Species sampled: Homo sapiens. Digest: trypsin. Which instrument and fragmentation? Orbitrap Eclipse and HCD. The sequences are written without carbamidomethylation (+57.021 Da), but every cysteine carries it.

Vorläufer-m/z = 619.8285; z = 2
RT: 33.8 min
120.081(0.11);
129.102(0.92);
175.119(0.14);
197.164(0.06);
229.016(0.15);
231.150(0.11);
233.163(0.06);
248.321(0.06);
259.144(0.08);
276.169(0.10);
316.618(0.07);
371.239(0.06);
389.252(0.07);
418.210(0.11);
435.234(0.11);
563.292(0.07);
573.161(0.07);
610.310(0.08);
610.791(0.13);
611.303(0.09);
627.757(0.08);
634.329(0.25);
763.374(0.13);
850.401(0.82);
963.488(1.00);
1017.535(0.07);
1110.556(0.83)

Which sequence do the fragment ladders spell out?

The precursor's neutral mass is 1237.642 Da, given m/z 619.8285 and charge 2+.

y fragments, read from the C-terminus, starting with one water and one proton (19.018):
y1 175.119: +156.101 = R
y3 435.234: +260.115 = possibly L/I + M(+15.99), or P + Y (order not shown)
y4 563.292: +128.058 = Q
y5 634.329: +71.037 = A
y6 763.374: +129.045 = E
y7 850.401: +87.027 = S
y8 963.488: +113.087 = L/I
y9 1110.556: +147.068 = F
Between the last y ion and the whole peptide (MH+): 128.09 = K

b-ion ladder, read starting at the N-terminus, from a single proton (1.007):
b2 276.169: +275.162 = possibly F + K (order not shown)
b3 389.252: +113.083 = L/I

Result: KFLSEAQ<260.115>R, incomplete where a mass is shown. Read L as L or I.

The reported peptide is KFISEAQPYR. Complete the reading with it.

PY accounts for the 260.115 gap (calc. 260.116).
The whole peptide comes to 1237.646 Da, against 1237.642 measured.

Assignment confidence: 0.99
Identified fragments: y8 (963.488), y9 (1110.556), y7 (850.401), y5 (634.329), y1 (175.119), y6 (763.374), y3 (435.234), F immonium (120.081), y3-NH3 (418.210), b2 (276.169), b2-NH3 (259.144), b3 (389.252), y4 (563.292), b3-H2O (371.239)